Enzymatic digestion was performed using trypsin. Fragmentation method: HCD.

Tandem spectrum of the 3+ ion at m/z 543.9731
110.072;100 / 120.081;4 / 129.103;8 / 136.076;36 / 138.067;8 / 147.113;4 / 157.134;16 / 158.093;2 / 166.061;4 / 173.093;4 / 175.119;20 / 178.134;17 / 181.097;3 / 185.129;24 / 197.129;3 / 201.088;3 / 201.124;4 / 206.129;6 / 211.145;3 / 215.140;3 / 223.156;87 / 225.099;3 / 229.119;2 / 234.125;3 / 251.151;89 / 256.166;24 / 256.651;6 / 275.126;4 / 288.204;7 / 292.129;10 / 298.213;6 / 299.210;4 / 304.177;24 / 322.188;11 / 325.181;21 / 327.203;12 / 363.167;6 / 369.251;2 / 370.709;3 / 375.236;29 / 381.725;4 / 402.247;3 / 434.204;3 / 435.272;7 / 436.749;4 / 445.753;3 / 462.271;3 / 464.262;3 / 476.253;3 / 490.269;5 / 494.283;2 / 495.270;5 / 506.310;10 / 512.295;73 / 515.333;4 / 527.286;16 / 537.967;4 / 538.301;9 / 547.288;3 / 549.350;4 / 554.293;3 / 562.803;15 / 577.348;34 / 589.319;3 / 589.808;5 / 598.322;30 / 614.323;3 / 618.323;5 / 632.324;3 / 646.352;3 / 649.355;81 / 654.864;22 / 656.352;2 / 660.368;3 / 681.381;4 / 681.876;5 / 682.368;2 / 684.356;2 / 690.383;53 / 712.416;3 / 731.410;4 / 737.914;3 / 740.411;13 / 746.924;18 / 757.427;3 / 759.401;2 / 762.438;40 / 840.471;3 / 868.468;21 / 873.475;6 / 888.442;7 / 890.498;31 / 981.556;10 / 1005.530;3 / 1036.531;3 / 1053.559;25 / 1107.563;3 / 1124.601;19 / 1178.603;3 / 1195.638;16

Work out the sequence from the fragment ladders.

Precursor at m/z 543.9731 and 3+, hence neutral mass 1628.897 Da.

We read the y series from the C-terminus, starting from water plus a proton (19.018):
y1 175.119: +156.101 = R
y2 288.204: +113.085 = L/I
y3 375.236: +87.032 = S
y4 512.295: +137.059 = H
y5 649.355: +137.060 = H
y6 762.438: +113.083 = L/I
y7 890.498: +128.060 = Q
y8 1053.559: +163.061 = Y
y9 1124.601: +71.042 = A
y10 1195.638: +71.037 = A
How far from the last y ion to MH+? 434.27 = a stretch of undetermined residues

We read the b series from the N-terminus, starting from a proton (1.007):
b2 251.151: +250.144 = a gap that fits H + L/I (order open)
b3 322.188: +71.037 = A
b4 435.272: +113.084 = L/I
b5 506.310: +71.038 = A
b6 577.348: +71.038 = A
b7 740.411: +163.063 = Y
b8 868.468: +128.057 = Q
b9 981.556: +113.088 = L/I

Partial sequence: (250.144 Da)ALAAYQLHHSLR. L is written for L/I.

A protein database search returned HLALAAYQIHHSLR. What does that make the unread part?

HL accounts for the 250.144 gap (calc. 250.143).
Its calculated mass is 1628.890 Da, and the precursor gives 1628.897.

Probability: 99%
Fragment matches: 110.07 (immonium H), 136.08 (immonium Y), 157.13 (internal LA-CO), 158.09 (y1-NH3), 175.12 (y1), 185.13 (internal LA), 201.12 (internal SL), 223.16 (a2), 225.10 (internal HS), 251.15 (b2), 256.17 (internal ALA), 256.65 (y4++), 275.13 (internal HH), 288.20 (y2), 292.13 (internal YQ), 298.21 (internal LAL), 304.18 (b3-H2O), 322.19 (b3), 325.18 (y5++), 327.20 (internal ALAA), 363.17 (internal AYQ), 369.25 (internal LALA), 370.71 (b7++), 375.24 (y3), 381.73 (y6++), 434.20 (internal AAYQ), 435.27 (b4), 436.75 (y7-H2O++), 445.75 (y7++), 476.25 (internal AYQI), 494.28 (y4-H2O), 495.27 (y4-NH3), 506.31 (b5), 512.30 (y4), 527.29 (y8++), 537.97 (p-H2O+++), 538.30 (p-NH3+++), 549.35 (a6), 554.29 (y9-NH3++), 562.80 (y9++), 577.35 (b6), 589.32 (y10-H2O++), 589.81 (y10-NH3++), 598.32 (y10++), 632.32 (y5-NH3), 646.35 (y11-NH3++), 649.36 (y5), 654.86 (y11++), 681.38 (y12-H2O++), 681.88 (y12-NH3++), 690.38 (y12++), 712.42 (a7), 737.91 (y13-H2O++), 740.41 (b7), 746.92 (y13++), 762.44 (y6), 840.47 (a8), 868.47 (b8), 873.48 (y7-NH3), 890.50 (y7), 981.56 (b9), 1036.53 (y8-NH3), 1053.56 (y8), 1107.56 (y9-NH3), 1124.60 (y9), 1178.60 (y10-NH3), 1195.64 (y10)